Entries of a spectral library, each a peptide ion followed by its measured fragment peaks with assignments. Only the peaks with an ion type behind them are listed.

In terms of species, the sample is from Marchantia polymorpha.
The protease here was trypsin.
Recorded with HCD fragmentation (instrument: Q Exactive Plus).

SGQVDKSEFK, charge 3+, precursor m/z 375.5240
101.071:59 (immonium Q) / 101.107:24 (immonium K) / 102.055:21 (immonium E) / 117.066:76 (a2) / 120.081:106 (immonium F) / 129.102:540 (y1-H2O) /
130.086:273 (y1-NH3) / 145.061:72 (b2) / 147.113:999 (y1) / 294.180:88 (y2) / 331.161:32 (internal DKS) / 377.190:32 (y6(2+)) /
426.726:38 (y7(2+)) / 481.751:37 (y8-H2O(2+)) / 482.242:67 (y8-NH3(2+)) / 510.255:51 (y4) / 519.267:44 (y9(2+)) / 638.351:33 (y5) /
753.377:57 (y6) / 852.446:35 (y7)
Chance of being right: 99%